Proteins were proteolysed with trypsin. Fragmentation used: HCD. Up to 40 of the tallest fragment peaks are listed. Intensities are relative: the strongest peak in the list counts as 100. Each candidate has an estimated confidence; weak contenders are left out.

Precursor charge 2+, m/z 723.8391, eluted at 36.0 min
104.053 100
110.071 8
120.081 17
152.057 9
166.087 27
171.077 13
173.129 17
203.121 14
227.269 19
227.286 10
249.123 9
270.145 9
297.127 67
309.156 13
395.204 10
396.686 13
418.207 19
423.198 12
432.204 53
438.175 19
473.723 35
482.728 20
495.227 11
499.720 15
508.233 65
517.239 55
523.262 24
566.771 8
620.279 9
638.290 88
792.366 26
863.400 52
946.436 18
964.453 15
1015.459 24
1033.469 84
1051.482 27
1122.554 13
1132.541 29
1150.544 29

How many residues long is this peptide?
Number of residues: 14.

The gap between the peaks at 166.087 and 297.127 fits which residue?
Observed difference: 131.040. Matching residue: methionine (M). Residue mass: 131.040.

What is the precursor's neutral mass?
The expression (m/z − 1.00728) × 2 evaluates to 1445.664 Da.

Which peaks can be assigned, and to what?
104.05 [Imm-M]; 110.07 [Imm-H]; 120.08 [Imm-F]; 166.09 [y1]; 173.13 [a2]; 297.13 [y2]; 395.20 [b4]; 396.69 [b8++]; 423.20 [b9-H2O++]; 432.20 [b9++]; 438.18 [internal GHQD]; 473.72 [b10-H2O++]; 482.73 [b10++]; 517.24 [b11-H2O++]; 523.26 [b5]; 566.77 [b12-H2O++]; 620.28 [b6-H2O]; 638.29 [b6]; 792.37 [b8]; 863.40 [b9]; 946.44 [b10-H2O]; 964.45 [b10]; 1033.47 [b11-H2O]; 1051.48 [b11]; 1122.55 [a12]; 1132.54 [b12-H2O]; 1150.54 [b12]

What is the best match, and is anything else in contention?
{"SIGHQDPGATSVMF": 0.99}

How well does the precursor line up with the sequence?
theoretical_mz=723.8377; error=+1.9 ppm.

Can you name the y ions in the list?
y1 and y2.

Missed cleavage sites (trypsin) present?
No.